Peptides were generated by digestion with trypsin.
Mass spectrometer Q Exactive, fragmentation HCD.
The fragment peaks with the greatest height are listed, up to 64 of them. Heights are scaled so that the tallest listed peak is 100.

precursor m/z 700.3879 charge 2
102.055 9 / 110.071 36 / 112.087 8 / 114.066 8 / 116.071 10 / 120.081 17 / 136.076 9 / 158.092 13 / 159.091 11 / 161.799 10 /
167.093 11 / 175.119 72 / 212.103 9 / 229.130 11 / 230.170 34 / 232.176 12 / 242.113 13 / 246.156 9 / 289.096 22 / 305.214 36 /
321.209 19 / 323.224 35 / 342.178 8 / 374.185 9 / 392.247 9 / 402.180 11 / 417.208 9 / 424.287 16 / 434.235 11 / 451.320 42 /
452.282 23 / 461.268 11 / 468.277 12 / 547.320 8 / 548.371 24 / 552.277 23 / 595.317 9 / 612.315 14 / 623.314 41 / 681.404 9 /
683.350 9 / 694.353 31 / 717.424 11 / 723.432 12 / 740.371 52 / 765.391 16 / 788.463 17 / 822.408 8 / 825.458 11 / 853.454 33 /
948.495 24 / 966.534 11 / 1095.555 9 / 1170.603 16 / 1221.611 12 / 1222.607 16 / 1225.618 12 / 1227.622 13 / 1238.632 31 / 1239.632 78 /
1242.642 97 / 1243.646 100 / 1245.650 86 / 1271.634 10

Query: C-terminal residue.
Arginine, R.

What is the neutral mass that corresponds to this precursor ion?
From (m/z − 1.00728) × 2 we get 1398.761 Da.

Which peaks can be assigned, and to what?
112.087,immonium R-NH3
120.081,immonium F
158.092,y1-NH3
175.119,y1
229.130,y2-NH3
246.156,y2
289.096,internal-C[Carbamidomethyl]AG
305.214,intact tag
402.180,internal-C[Carbamidomethyl]AGI
417.208,y4-NH3
424.287,a1
434.235,y4
452.282,b1
547.320,y5
612.315,b2
683.350,b3
717.424,y7
740.371,b4
788.463,y8
825.458,a5
853.454,b5
948.495,y9
966.534,b6

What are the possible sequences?
[TMTpro]-FC[Carbamidomethyl]AGILSTAR
Certainty: high
Competing matches: none in contention

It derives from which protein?
Pyruvate dehydrogenase phosphatase regulatory subunit, mitochondrial (PDPR, Q8NCN5), residues 84 to 93.

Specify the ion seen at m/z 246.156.
m/z 246.156 is identified as y2, representing the last 2 residues (AR), charge 1+.

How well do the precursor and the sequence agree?
The mass error is -0.1 ppm, as the calculated m/z is 700.3880.